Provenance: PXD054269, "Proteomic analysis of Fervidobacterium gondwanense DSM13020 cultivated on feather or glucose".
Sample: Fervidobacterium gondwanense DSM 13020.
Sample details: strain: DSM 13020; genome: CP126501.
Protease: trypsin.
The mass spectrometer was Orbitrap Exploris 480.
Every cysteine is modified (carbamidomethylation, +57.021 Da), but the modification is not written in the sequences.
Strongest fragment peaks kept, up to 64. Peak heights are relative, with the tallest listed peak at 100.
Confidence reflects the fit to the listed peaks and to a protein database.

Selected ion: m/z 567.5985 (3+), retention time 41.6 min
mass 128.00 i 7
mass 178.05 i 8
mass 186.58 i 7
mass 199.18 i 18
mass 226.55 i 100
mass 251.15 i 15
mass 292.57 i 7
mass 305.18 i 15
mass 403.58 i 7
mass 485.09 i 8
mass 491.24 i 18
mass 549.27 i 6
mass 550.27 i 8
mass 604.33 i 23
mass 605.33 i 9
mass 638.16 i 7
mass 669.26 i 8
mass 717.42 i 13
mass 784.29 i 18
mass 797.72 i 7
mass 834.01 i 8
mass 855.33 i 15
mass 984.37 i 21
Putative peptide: HLECEDAEIIDATGK - almost certain
Monoisotopic mass: 1699.7723 Da
Precursor error: +0.8 ppm
Intensity explained: 41%
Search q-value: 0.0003
Stretches of unproven order: H1-L2, E3-E5, D11-A12, T13-K15
Peak labels: b2 251.15; y3 305.18; y5 491.24; y6 604.33; b5 669.26; y7 717.42; b6 784.29; b7 855.33; b8 984.37